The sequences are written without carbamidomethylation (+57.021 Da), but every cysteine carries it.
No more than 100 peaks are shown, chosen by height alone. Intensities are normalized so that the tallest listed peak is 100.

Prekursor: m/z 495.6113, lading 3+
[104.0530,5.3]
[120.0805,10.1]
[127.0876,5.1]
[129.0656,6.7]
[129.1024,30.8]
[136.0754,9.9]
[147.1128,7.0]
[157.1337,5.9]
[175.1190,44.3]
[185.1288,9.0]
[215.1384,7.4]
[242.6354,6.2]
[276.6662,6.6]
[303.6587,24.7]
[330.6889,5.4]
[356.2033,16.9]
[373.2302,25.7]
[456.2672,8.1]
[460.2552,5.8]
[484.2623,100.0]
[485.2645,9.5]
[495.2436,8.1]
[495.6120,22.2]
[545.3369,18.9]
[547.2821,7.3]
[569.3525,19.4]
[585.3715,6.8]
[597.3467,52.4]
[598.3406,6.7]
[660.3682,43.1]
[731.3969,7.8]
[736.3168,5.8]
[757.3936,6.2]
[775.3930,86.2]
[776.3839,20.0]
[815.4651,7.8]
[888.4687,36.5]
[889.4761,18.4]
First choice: RAQQIIDDELKR
Conf.: 99%
Competing matches: nothing close
Molecular formula: C62H109N21O21
Observed mass: 1483.812 Da
Stretches of unproven order: R1-Q3, E9-K11
Ion assignments: y1 = 175.1190, y4 = 545.3369, y5 = 660.3682, y5 2+ = 330.6889, y6 = 775.3930, y7 = 888.4687, b3 = 356.2033, b4 = 484.2623, b4 2+ = 242.6354, b5 = 597.3467, a4 = 456.2672, a5 = 569.3525, parent 3+ = 495.6120, b4 iso1 = 485.2645, y7 iso1 = 889.4761

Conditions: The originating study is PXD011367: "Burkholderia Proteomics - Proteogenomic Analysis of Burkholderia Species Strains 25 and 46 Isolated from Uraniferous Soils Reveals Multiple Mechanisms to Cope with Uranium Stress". Sample species: Burkholderia sp. H5.7(2011). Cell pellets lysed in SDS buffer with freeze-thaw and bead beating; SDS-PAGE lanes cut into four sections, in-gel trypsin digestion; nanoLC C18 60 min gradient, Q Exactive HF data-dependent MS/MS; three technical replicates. Sample details: strain: SRS-46; genome: SAMN08567954; material: cells; treatment: untreated (no uranium); dose: 0 µM uranium; time: 1 day; medium: 4 M medium with 0.04% yeast extract. enzyme=trypsin.